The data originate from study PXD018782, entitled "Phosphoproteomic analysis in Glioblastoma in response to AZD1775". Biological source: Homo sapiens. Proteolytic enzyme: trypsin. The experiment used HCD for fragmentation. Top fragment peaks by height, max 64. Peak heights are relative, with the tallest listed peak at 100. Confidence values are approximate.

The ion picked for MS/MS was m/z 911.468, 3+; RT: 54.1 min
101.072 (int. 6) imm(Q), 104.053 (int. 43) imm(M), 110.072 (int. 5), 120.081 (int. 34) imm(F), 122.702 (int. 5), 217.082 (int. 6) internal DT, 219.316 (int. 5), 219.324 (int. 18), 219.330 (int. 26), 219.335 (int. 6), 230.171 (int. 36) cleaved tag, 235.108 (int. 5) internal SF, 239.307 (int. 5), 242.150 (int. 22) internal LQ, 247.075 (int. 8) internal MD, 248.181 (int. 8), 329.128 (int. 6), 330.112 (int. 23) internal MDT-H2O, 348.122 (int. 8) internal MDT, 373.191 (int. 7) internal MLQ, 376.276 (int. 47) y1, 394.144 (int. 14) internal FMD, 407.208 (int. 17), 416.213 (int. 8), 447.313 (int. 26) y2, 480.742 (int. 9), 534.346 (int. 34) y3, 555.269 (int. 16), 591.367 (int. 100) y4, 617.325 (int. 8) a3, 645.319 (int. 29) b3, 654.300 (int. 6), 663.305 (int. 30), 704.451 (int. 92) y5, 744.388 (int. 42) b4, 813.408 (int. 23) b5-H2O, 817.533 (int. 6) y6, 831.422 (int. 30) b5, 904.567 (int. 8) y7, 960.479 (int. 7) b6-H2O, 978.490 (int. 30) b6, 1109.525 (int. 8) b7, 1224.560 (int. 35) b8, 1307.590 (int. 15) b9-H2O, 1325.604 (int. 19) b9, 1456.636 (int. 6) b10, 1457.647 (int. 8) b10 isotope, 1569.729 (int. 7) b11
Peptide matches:
1) (+229.16)-DNWVSFMDTMLQMSILGSAK(+229.16) | 99%
Formula: C115[13C]8H196N26[15N]2O35S3 | Calculated mass: 2731.3789 Da | Explained intensity: 82% | Measured neutral mass: 2731.382 Da